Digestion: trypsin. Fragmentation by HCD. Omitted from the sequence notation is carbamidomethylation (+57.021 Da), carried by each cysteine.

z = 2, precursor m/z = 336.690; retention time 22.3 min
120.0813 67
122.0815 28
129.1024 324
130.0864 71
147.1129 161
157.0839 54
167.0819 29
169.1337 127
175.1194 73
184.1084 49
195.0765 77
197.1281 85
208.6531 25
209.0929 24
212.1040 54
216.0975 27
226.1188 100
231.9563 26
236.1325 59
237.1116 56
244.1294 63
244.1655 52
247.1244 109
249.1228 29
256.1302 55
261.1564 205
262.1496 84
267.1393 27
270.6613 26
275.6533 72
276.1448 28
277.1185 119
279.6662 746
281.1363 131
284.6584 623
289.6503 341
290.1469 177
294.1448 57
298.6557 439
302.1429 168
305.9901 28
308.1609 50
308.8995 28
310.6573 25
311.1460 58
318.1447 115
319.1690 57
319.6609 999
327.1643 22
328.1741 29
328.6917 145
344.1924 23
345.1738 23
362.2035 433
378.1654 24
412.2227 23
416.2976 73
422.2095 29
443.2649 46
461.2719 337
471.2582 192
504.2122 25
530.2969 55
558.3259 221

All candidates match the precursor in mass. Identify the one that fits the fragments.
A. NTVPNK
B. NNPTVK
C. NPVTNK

Choose C, NPVTNK.

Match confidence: fairly high, 90%
Peak assignments:
ion	m/z
y1-H2O	129.1024
y1-NH3	130.0864
y1	147.1129
a2	184.1084
b2-NH3	195.0765
b2	212.1040
y2-NH3	244.1294
y2	261.1564
y5-H2O^2	270.6613
y5^2	279.6662
b3-NH3	294.1448
precursor-NH3^2	328.1741
y3-H2O	344.1924
y3-NH3	345.1738
y3	362.2035
b4	412.2227
y4-H2O	443.2649
y4	461.2719
y5	558.3259